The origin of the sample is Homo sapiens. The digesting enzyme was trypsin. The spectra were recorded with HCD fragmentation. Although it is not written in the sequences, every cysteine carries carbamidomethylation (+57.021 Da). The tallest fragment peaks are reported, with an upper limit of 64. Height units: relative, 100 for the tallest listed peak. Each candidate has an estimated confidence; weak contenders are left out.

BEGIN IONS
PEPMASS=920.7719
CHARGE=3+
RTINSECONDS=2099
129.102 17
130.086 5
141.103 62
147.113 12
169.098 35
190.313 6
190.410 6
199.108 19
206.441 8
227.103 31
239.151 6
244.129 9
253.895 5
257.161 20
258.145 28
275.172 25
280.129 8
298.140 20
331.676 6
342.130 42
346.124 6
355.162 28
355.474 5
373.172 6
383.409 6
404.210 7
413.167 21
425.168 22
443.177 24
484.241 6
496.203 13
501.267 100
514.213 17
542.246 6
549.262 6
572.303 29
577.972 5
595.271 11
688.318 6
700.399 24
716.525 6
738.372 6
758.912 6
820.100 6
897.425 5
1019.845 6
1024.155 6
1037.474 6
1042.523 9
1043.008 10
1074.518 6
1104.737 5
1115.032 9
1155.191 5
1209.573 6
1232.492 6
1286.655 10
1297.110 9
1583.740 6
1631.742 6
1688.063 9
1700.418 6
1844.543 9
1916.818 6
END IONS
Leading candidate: APEDTVAEM(ox)KDRDLEQTDKAPEQK
Est. probability: 0.99
Runners-up: nothing close
Molecular formula: C113H186N32O46S
Precursor error: +0.7 ppm
Share of listed intensity explained: 74%
Bond coverage: 12 of 23
Taxon: Homo sapiens
Residues whose order the peaks leave open: A1-P2, A7-D13, L14-D18
Fragment ions: 147.11 y1; 275.17 y2; 404.21 y3; 501.27 y4; 572.30 y5; 700.40 y6; 1286.66 y11; 1074.52 y18++; 169.10 b2; 298.14 b3; 413.17 b4; 514.21 b5; 129.10 y1-H2O; 130.09 y1-NH3; 257.16 y2-H2O; 258.15 y2-NH3; 484.24 y4-NH3; 1042.52 y18-CH4SO++; 280.13 b3-H2O; 496.20 b5-H2O; 595.27 b6-H2O; 141.10 a2; 199.11 internal-PE-CO; 227.10 internal-PE; 244.13 internal-KD; 342.13 internal-PED; 346.12 internal-EDT; 355.16 internal-PEQ; 443.18 internal-PEDT; 542.25 internal-PEDTV